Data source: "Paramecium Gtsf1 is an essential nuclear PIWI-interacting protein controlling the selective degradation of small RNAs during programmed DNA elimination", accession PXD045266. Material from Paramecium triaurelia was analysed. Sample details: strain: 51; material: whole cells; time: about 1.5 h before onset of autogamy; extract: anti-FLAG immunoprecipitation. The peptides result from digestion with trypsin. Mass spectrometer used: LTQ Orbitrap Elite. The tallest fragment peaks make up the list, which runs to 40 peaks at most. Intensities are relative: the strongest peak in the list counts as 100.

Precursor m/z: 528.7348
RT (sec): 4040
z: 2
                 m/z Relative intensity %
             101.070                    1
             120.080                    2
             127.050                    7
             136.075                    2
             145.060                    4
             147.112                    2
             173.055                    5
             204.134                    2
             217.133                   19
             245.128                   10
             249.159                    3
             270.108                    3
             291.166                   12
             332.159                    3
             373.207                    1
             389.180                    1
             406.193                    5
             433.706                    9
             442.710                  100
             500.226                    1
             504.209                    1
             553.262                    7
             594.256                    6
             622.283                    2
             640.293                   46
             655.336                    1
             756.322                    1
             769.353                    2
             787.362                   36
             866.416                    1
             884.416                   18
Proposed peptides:
#1 GDPFSFDSGK (confidence 99%)
Theoretical neutral mass: 1055.4560 Da | Mass error: -0.9 ppm | Cleavages seen: 9 of 9 | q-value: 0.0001 | Protein: Uncharacterized protein (POCTA_138.1.T0090058, A0A8S1SCR8) | Protein positions: 683-692
Identified fragments: 120.080 (imm F); 145.060 (a2); 147.112 (y1); 173.055 (b2); 204.134 (y2); 217.133 (internal PF-CO); 245.128 (internal PF); 270.108 (b3); 291.166 (y3); 332.159 (internal PFS); 406.193 (y4); 433.706 (y8-H2O 2+); 442.710 (y8 2+); 500.226 (y9 2+); 504.209 (b5); 553.262 (y5); 594.256 (internal PFSFD); 622.283 (y6-H2O); 640.293 (y6); 769.353 (y7-H2O); 787.362 (y7); 884.416 (y8)